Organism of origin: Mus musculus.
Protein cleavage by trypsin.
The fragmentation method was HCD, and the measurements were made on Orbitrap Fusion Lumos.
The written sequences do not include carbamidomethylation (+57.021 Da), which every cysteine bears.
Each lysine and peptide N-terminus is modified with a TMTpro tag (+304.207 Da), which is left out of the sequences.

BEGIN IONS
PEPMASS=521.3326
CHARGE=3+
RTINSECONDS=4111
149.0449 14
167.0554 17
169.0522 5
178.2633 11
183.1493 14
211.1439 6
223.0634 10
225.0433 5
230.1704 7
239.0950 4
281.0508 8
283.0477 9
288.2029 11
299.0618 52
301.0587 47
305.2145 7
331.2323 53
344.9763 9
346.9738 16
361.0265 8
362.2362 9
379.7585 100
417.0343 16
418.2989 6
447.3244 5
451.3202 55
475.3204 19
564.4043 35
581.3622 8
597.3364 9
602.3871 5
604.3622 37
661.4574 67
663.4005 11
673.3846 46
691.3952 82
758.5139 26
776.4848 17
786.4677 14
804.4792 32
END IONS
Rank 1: GLESLPPLK, 0.99
Modified residues: only the fixed ones
Molecular formula: C60[13C]14H126N12[15N]4O19
Precursor mass error: +1.5 ppm
Cleavages seen: 8 of 8
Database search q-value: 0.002
Measured neutral mass: 1560.976 Da
Order not shown by the fragments: none
Ions assigned: internal LP-28 183.1493 | internal LP 211.1439 | whole tag 305.2145 | y3(2+) 331.2323 | b1 362.2362 | y4(2+) 379.7585 | a2 447.3244 | y1 451.3202 | b2 475.3204 | y2 564.4043 | b3 604.3622 | y3 661.4574 | a4 663.4005 | b4-18 673.3846 | b4 691.3952 | y4 758.5139 | a5 776.4848 | b5-18 786.4677 | b5 804.4792